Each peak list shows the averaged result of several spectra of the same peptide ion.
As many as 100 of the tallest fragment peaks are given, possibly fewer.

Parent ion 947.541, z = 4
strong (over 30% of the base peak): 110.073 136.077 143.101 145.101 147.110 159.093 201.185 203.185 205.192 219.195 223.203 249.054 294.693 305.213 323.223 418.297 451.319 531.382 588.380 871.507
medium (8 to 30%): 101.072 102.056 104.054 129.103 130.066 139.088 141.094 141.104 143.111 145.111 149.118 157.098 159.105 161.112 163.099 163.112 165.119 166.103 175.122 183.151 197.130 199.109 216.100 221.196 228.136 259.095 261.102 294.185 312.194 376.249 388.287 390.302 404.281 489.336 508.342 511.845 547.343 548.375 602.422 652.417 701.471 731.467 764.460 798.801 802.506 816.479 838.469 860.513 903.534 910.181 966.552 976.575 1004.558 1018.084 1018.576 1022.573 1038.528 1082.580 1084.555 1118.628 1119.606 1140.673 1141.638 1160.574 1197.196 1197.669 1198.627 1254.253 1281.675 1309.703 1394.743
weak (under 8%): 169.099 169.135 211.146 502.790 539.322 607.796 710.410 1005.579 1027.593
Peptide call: (itraq8)-LLAEAGYTADK(itraq8)PLTINLLYNTSDLHK(itraq8), near certain
Organism: Escherichia coli | Stretches of unproven order: G6-Y7, T8-D10, P12-L13, T14-N16
Assignments: imm(E) at 102.056 | imm(H) at 110.073 | imm(Y) at 136.077 | int PLT-H2O at 294.185 | y2^2+ at 294.693 | tag ion at 305.213 | int PLT at 312.194 | a1 at 390.302 | b1 at 418.297 | y1 at 451.319 | y6^2+ at 502.790 | b2 at 531.382 | int PLTIN at 539.322 | y2 at 588.380 | b3 at 602.422 | y3 at 701.471 | b4 at 731.467 | b5 at 802.506 | y4 at 816.479 | b11^2+ at 871.507 | y5 at 903.534 | y14-NH3^2+ at 966.552 | b13^2+ at 976.575 | y6 at 1004.558 | b14-H2O^2+ at 1018.084 | b14-NH3^2+ at 1018.576 | b7 at 1022.573 | y7 at 1118.628 | b16^2+ at 1140.673 | b17^2+ at 1197.196 | y8 at 1281.675 | b10 at 1309.703 | y9 at 1394.743

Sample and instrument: The sample originates from Escherichia coli. Ion dissociation was performed by HCD.